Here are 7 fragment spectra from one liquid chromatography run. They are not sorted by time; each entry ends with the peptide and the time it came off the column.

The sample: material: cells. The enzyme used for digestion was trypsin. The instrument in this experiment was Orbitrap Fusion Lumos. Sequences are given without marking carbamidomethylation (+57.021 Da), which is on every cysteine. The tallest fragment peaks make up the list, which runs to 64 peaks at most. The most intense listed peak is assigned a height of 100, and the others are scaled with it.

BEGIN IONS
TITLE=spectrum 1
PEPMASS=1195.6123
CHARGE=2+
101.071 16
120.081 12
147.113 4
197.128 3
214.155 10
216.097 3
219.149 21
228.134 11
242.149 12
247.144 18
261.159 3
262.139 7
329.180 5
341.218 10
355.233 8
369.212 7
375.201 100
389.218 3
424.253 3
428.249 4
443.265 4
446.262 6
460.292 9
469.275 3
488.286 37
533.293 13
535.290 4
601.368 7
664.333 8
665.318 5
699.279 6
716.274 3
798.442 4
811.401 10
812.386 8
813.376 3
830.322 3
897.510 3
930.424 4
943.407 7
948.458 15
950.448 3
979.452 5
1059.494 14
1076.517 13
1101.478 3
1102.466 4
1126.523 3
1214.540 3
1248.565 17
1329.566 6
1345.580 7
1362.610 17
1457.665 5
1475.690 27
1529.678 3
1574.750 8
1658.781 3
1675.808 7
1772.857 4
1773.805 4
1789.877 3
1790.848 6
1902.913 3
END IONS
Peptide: FVQLINTVLNGDQHFMSALDK
Match confidence: secure, 99%
Ion assignments: imm Q 101.071 | imm F 120.081 | y_1 147.113 | internal QL-CO 214.155 | internal NT 216.097 | a_2 219.149 | internal VQ 228.134 | internal QL 242.149 | b_2 247.144 | y_2 262.139 | internal INT 329.180 | internal VQL 341.218 | internal QLI 355.233 | b_3 375.201 | y_4-H2O 428.249 | y_4 446.262 | a_4 460.292 | internal QLIN 469.275 | b_4 488.286 | y_5 533.293 | b_5 601.368 | y_6 664.333 | b_7-H2O 798.442 | y_7 811.401 | b_8-H2O 897.510 | y_8 948.458 | y_9-NH3 1059.494 | y_9 1076.517 | y_11 1248.565 | y_12-NH3 1345.580 | y_12 1362.610 | y_13 1475.690 | y_14 1574.750 | y_15-NH3 1658.781 | y_15 1675.808
Recorded at 15.6 min

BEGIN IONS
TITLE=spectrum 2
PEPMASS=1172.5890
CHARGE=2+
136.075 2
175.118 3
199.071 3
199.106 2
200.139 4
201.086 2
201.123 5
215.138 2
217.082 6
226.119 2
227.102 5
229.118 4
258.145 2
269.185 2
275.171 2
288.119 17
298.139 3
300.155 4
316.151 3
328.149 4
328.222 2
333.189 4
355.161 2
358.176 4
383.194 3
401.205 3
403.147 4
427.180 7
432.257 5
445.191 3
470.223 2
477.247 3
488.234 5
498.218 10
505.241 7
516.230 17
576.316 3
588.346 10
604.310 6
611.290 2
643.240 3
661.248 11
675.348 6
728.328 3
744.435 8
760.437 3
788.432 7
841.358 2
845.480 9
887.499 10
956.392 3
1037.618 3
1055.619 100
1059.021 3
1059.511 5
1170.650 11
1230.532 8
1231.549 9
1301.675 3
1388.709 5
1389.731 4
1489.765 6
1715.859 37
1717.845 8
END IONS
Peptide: DLSEALPETSMDPITGVGVVASR
Match confidence: secure, 99%
Ion assignments: y_1 175.118 | internal SE-H2O 199.071 | internal PE-CO 199.106 | internal EA 201.086 | a_2 201.123 | internal IT 215.138 | internal SE 217.082 | internal PE 227.102 | b_2 229.118 | internal TGV 258.145 | internal SEA 288.119 | b_3-H2O 298.139 | b_3 316.151 | internal PET 328.149 | y_3 333.189 | internal LSEA 401.205 | b_4-H2O 427.180 | y_4 432.257 | b_4 445.191 | a_5 488.234 | b_5-H2O 498.218 | b_5 516.230 | y_6 588.346 | internal PETSMD 661.248 | y_8 744.435 | y_9 845.480 | y_11-H2O 1037.618 | y_11 1055.619 | y_12 1170.650 | y_13 1301.675 | y_14 1388.709 | y_15 1489.765 | y_17 1715.859
Recorded at 16.0 min

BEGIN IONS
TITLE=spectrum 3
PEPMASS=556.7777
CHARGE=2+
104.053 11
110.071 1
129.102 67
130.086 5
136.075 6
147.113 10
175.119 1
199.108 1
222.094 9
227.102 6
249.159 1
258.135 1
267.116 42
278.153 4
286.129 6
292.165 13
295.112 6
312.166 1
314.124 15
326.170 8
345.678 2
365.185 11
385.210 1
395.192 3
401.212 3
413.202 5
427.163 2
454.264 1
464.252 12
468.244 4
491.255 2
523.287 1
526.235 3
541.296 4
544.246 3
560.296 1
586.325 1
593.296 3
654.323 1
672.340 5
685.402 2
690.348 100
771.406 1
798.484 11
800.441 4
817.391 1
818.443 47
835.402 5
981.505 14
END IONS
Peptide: MYKPEVSMK
Match confidence: secure, 99%
Ion assignments: imm M 104.053 | y_1-H2O 129.102 | y_1-NH3 130.086 | imm Y 136.075 | y_1 147.113 | internal PE-CO 199.108 | internal PE 227.102 | a_2 267.116 | y_2 278.153 | internal YK 292.165 | b_2 295.112 | internal PEV 326.170 | y_6++ 345.678 | y_3 365.185 | y_7-NH3++ 401.212 | internal PEVS 413.202 | internal KPEV 454.264 | y_4 464.252 | y_8++ 491.255 | internal PEVSM 544.246 | y_5 593.296 | y_6-H2O 672.340 | y_6 690.348 | b_7-H2O 817.391 | y_7 818.443 | b_7 835.402 | y_8 981.505
Recorded at 5.5 min

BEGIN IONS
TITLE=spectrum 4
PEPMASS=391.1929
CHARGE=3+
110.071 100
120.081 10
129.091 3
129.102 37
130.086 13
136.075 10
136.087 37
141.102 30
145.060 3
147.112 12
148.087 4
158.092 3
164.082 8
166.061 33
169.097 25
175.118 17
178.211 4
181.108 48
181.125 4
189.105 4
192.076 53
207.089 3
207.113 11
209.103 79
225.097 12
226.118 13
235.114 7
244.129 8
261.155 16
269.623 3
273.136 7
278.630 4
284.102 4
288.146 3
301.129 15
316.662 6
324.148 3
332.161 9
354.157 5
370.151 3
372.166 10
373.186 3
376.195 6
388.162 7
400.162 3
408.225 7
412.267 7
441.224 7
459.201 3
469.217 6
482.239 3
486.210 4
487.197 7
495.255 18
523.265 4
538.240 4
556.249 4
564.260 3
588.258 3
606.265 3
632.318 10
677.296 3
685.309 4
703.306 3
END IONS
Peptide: AHPAYHSFNK
Match confidence: secure, 99%
Ion assignments: imm H 110.071 | imm F 120.081 | y_1-H2O 129.102 | y_1-NH3 130.086 | imm Y 136.075 | internal PA-CO 141.102 | y_1 147.112 | internal PA 169.097 | a_2 181.108 | internal HS-H2O 207.089 | b_2 209.103 | internal HS 225.097 | y_2-NH3 244.129 | y_2 261.155 | internal YH-CO 273.136 | b_3-H2O 288.146 | internal YH 301.129 | y_5++ 316.662 | internal PAY 332.161 | internal YHS-H2O 370.151 | internal AYH 372.166 | internal YHS 388.162 | y_3 408.225 | internal AYHS 459.201 | internal HPAY 469.217 | y_8++ 482.239 | internal HSFN 486.210 | y_4 495.255 | internal PAYHS 556.249 | y_5 632.318
Recorded at 2.7 min

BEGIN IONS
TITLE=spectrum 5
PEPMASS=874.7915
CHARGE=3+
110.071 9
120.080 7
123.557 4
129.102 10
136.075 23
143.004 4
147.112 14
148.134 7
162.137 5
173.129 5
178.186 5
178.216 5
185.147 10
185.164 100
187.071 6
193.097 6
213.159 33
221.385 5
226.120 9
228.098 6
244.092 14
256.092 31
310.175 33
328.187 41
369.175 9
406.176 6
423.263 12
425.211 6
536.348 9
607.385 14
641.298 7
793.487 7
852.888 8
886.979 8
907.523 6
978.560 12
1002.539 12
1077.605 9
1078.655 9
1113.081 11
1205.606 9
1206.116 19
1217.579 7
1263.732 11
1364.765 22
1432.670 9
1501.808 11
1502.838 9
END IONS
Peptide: LVDAGYCAASLHTSVVANSVALLYK
Match confidence: secure, 99%
Ion assignments: imm H 110.071 | y_1-H2O 129.102 | imm Y 136.075 | y_1 147.112 | a_2 185.164 | internal DA 187.071 | b_2 213.159 | internal DAG 244.092 | y_2 310.175 | b_3 328.187 | y_3 423.263 | internal HTSV 425.211 | y_4 536.348 | y_5 607.385 | y_7 793.487 | y_8 907.523 | y_9 978.560 | y_19++ 1002.539 | y_23++ 1205.606 | y_23++ 13C 1206.116 | y_12 1263.732 | y_13 1364.765
Recorded at 13.6 min

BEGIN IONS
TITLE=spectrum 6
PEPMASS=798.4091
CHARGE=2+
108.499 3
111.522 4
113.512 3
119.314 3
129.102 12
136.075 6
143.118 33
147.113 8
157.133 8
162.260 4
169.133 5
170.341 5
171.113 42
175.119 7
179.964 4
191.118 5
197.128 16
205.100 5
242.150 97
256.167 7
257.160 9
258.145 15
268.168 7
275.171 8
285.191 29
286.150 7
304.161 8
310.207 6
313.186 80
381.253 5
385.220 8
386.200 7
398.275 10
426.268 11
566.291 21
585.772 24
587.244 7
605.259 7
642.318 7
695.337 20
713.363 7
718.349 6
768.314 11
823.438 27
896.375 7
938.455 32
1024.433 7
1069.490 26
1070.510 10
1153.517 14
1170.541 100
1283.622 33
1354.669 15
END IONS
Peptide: GLAAITMDKEYQQK
Match confidence: secure, 99%
Ion assignments: y_1-H2O 129.102 | imm Y 136.075 | a_2 143.118 | y_1 147.113 | b_2 171.113 | b_3 242.150 | internal LAA 256.167 | y_2-H2O 257.160 | y_2-NH3 258.145 | y_2 275.171 | a_4 285.191 | b_4 313.186 | y_3-H2O 385.220 | y_3-NH3 386.200 | a_5 398.275 | b_5 426.268 | y_4 566.291 | y_9++ 585.772 | y_10++ 642.318 | y_5 695.337 | y_12++ 713.363 | y_6 823.438 | y_7 938.455 | y_8 1069.490 | y_9-NH3 1153.517 | y_9 1170.541 | y_10 1283.622 | y_11 1354.669
Recorded at 7.3 min

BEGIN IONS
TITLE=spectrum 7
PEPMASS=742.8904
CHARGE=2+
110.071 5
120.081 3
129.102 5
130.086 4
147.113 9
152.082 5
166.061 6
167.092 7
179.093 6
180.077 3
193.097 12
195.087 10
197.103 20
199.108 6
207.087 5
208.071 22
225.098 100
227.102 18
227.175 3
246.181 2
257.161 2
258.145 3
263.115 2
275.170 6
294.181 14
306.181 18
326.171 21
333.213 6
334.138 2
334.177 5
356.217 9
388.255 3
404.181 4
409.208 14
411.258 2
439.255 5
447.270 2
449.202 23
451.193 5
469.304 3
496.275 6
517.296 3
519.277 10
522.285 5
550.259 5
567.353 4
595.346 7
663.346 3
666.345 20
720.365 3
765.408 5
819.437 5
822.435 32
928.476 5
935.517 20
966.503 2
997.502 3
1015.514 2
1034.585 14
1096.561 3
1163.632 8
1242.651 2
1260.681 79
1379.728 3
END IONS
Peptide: SHPEVIGVFGESVK
Match confidence: secure, 99%
Ion assignments: imm H 110.071 | imm F 120.081 | y_1-H2O 129.102 | y_1-NH3 130.086 | y_1 147.113 | a_2 197.103 | internal PE-CO 199.108 | b_2-H2O 207.087 | b_2 225.098 | internal PE 227.102 | y_2 246.181 | internal PEV 326.171 | y_3 333.213 | internal FGE 334.138 | internal PEVI 439.255 | b_4 451.193 | internal PEVIG 496.275 | y_5 519.277 | b_5 550.259 | internal PEVIGV 595.346 | b_6 663.346 | y_6 666.345 | b_7 720.365 | y_7 765.408 | b_8 819.437 | y_8 822.435 | y_9 935.517 | b_9 966.503 | y_10 1034.585 | y_11 1163.632 | y_12 1260.681 | y_13-H2O 1379.728
Recorded at 9.1 min